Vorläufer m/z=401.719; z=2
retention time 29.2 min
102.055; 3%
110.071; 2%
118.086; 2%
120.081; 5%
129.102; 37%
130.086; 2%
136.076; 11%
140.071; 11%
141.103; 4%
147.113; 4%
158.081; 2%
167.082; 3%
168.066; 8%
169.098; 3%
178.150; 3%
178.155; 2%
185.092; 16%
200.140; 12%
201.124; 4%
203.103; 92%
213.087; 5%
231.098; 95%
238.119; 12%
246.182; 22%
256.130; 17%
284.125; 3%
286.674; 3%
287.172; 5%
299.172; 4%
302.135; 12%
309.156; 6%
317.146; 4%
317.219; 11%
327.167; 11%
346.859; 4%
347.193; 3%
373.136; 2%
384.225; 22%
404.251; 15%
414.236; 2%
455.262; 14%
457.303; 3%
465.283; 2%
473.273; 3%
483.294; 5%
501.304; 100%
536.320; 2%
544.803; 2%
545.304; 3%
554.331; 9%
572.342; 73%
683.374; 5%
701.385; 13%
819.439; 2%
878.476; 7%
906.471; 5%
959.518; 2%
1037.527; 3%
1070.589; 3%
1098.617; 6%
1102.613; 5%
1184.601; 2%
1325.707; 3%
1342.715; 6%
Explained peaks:
immonium E: 102.055
y1: 118.086
AP-CO internal: 141.103
PS-H2O internal: 167.082
AP internal: 169.098
PS internal: 185.092
AK internal: 200.140
a2: 203.103
b2-H2O: 213.087
b2: 231.098
APS-H2O internal: 238.119
y2: 246.182
APS internal: 256.130
b3-H2O: 284.125
y6 2+: 286.674
SAK internal: 287.172
b3: 302.135
y3: 317.219
APSA internal: 327.167
PSAK internal: 384.225
y4: 404.251
y5-H2O: 483.294
y5: 501.304
y6-H2O: 554.331
y6: 572.342
y7-H2O: 683.374
y7: 701.385
Top hit: TEAPSAKV (prob. 99%)
Modified residues: none
Formula: C34H59N9O13
Theoretical neutral mass: 801.4232 Da
Share of listed intensity explained: 75%
Protein's organism: Homo sapiens

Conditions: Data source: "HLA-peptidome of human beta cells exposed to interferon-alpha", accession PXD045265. In terms of species, the sample is from Homo sapiens. Sample conditions: strain: ECN90 beta-cell line; material: pancreatic beta cells; treatment: interferon-alpha; fraction: odd HPLC fractions pool. Digestion protocol: none (no protease). The data come from Q Exactive HF.